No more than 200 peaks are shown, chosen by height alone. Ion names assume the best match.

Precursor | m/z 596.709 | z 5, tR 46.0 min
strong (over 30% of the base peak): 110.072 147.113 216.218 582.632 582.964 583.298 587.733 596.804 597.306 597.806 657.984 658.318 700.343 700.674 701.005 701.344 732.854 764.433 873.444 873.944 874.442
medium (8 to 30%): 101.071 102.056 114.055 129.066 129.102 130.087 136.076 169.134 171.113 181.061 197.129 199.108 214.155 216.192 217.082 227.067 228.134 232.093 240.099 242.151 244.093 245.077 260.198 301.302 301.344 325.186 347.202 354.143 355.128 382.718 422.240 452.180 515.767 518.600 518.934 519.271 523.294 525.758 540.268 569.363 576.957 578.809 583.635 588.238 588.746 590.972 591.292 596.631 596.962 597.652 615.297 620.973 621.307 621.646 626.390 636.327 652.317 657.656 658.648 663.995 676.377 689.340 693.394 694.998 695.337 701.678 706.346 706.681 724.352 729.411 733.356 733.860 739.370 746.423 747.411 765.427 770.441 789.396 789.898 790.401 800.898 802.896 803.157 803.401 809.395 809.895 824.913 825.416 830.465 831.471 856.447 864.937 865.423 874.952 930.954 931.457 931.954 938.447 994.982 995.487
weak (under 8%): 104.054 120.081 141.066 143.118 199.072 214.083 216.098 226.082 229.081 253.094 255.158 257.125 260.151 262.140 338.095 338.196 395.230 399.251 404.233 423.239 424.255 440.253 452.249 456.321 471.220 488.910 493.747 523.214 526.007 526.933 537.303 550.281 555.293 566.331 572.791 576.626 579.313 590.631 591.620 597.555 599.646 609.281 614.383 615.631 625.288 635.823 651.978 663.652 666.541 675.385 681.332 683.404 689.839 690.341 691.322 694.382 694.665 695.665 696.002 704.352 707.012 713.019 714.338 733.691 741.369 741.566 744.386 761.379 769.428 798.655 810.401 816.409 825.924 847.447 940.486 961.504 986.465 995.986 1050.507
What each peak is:
m/z 147.113: y1 +K
m/z 262.140: y2 +D
m/z 555.293: y4 +HR
m/z 689.340: y11(2+)
m/z 732.854: y12(2+) +S
m/z 488.910: y12(3+)
m/z 789.396: y13(2+) +L
m/z 824.913: y14(2+) +A
m/z 550.281: y14(3+)
m/z 873.444: y15(2+) +P
m/z 582.632: y15(3+)
m/z 930.954: y16(2+) +D
m/z 620.973: y16(3+)
m/z 994.982: y17(2+) +Q
m/z 663.652: y17(3+)
m/z 706.346: y18(3+) +Q
m/z 739.370: y19(3+) +V
m/z 242.151: b2 +QL
m/z 440.253: b4 +PT
m/z 537.303: b5 +P
m/z 693.394: b7 +VG
m/z 764.433: b8 +A
m/z 129.102: y1-18
m/z 130.087: y1-17
m/z 803.401: y6-17
m/z 724.352: y12-17(2+)
m/z 816.409: y14-17(2+)
m/z 864.937: y15-17(2+)
m/z 986.465: y17-17(2+)
m/z 1050.507: y18-17(2+)
m/z 422.240: b4-18
m/z 675.385: b7-18
m/z 676.377: b7-17
m/z 746.423: b8-18
m/z 747.411: b8-17
m/z 101.071: a1
m/z 214.155: a2
m/z 228.134: internal VGA
m/z 325.186: internal PVGA
m/z 395.230: internal PTPV
m/z 424.255: internal PVGAV
m/z 452.249: internal PTPVG
m/z 471.220: internal VQQD
m/z 102.056: imm. E
m/z 110.072: imm. H
m/z 423.239: b4-18 isotope
m/z 582.964: y15(3+) isotope
m/z 583.298: y15(3+) 2nd isotope
m/z 583.635: y15(3+) 3rd isotope
m/z 621.307: y16(3+) isotope
m/z 621.646: y16(3+) 2nd isotope
m/z 689.839: y11(2+) isotope
m/z 690.341: y11(2+) 2nd isotope
m/z 706.681: y18(3+) isotope
m/z 707.012: y18(3+) 2nd isotope
m/z 733.356: y12(2+) isotope
m/z 733.860: y12(2+) 2nd isotope
m/z 789.898: y13(2+) isotope
m/z 790.401: y13(2+) 2nd isotope
m/z 825.416: y14(2+) isotope
m/z 825.924: y14(2+) 2nd isotope
m/z 873.944: y15(2+) isotope
m/z 874.442: y15(2+) 2nd isotope
m/z 931.457: y16(2+) isotope
m/z 931.954: y16(2+) 2nd isotope
m/z 995.487: y17(2+) isotope
m/z 995.986: y17(2+) 2nd isotope
Sequences that fit:
1) QLPTPVGAVQQDPALSSNREAHQHRDK 99%
Explained intensity: 40% | Taxon: Mus musculus | Neutral mass: 2978.509 Da

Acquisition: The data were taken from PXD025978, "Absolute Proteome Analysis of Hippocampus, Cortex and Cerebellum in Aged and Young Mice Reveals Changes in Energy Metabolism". Sample: Mus musculus. The sample: strain: C57BL/10J; extract: SDS lysate, MED FASP LysC and trypsin digest. Proteolysis was carried out with trypsin. Instrument: Q Exactive HF (fragmentation by HCD).